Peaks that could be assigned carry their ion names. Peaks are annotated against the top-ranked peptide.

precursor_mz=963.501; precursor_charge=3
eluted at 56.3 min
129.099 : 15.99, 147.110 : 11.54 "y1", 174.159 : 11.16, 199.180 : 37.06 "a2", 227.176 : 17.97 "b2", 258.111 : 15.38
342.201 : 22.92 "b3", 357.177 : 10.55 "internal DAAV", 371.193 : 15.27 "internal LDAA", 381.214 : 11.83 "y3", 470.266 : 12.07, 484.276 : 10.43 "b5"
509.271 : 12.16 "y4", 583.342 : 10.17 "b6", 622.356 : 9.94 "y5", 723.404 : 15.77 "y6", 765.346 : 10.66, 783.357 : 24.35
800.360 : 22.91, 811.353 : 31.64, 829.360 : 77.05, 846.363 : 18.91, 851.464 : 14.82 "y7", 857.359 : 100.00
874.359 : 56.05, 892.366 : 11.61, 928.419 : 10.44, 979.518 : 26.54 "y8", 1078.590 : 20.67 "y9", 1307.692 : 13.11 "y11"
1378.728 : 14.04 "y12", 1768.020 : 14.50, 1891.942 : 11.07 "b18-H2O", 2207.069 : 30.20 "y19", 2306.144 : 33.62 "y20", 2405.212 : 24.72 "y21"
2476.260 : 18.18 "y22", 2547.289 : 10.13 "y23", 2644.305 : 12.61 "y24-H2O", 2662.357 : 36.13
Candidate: LLDAAVVGQEHYDVATQVQQTLQAYK 99%
PTMs: none
Formula: C128H202N34O42
Calculated monoisotopic mass: 2887.4716 Da
Explained intensity: 47%

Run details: Proteolytic enzyme: trypsin.